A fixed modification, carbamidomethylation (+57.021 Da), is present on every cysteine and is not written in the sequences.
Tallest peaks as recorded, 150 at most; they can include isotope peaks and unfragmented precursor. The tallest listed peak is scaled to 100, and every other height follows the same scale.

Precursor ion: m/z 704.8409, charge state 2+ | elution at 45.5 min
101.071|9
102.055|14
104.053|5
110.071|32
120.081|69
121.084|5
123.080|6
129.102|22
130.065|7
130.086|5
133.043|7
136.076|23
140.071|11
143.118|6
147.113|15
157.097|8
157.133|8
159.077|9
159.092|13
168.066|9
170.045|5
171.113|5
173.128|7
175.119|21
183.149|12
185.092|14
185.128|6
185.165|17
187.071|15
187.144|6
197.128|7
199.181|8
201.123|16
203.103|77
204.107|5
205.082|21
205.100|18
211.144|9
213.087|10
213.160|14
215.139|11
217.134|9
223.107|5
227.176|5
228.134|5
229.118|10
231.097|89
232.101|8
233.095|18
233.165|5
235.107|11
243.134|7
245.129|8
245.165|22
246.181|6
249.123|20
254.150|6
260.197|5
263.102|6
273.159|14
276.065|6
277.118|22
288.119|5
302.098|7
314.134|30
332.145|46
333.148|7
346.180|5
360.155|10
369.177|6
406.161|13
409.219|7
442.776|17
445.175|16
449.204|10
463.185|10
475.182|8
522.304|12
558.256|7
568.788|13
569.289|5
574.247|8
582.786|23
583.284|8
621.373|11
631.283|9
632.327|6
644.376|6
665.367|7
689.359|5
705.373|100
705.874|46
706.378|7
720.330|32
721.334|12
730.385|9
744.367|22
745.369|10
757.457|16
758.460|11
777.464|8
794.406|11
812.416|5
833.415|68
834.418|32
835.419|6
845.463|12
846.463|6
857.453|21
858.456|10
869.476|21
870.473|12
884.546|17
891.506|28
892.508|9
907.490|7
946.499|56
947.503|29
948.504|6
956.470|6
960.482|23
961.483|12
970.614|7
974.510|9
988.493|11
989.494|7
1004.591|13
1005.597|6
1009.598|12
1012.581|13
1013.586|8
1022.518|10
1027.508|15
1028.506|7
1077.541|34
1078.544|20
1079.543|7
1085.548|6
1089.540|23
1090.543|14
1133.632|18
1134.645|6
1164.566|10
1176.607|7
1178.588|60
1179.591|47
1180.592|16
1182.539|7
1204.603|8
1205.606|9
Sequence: TETMILRDPFDA (99%)
Mods: none | Calculated monoisotopic mass: 1407.6704 Da | Precursor mass error: -2.2 ppm | Matched intensity: 46% | Cleavages seen: 7 of 11 | Precursor neutral mass: 1407.667 Da | Residues whose order the peaks leave open: T1-E2, R7-D8, P9-F10, D11-A12
Annotated peaks: y2 at 205.082, y4 at 449.204, y6 at 720.330, y7 at 833.415, y8 at 946.499, y9 at 1077.541, y10 at 1178.588, b2 at 231.097, b3 at 332.145, b4 at 463.185, b6 at 689.359, b8 at 960.482, b10 at 1204.603, y2-H2O at 187.071, b2-H2O at 213.087, b3-H2O at 314.134, b4-H2O at 445.175, b5-H2O at 558.256, a2 at 203.103, a10 at 1176.607, int IL-CO at 199.181, int TM-CO at 205.100, int PF-CO at 217.134, int IL at 227.176, int TM at 233.095, int FD-CO at 235.107, int PF at 245.129, int FD at 263.102, int TMI at 346.180, int DPF at 360.155, int DPFD at 475.182, imm(E) at 102.055, imm(M) at 104.053, imm(F) at 120.081, imm(F) isotope at 121.084, a2 isotope at 204.107, b2 isotope at 232.101, b3 isotope at 333.148, y6 isotope at 721.334, y7 isotope at 834.418, y7 2nd isotope at 835.419, y8 isotope at 947.503, y8 2nd isotope at 948.504, b8 isotope at 961.483, y9 isotope at 1078.544, y9 2nd isotope at 1079.543, y10 isotope at 1179.591, y10 2nd isotope at 1180.592, b10 isotope at 1205.606

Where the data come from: The digesting enzyme was trypsin. The fragmentation method was HCD, and the measurements were made on Orbitrap Exploris 480.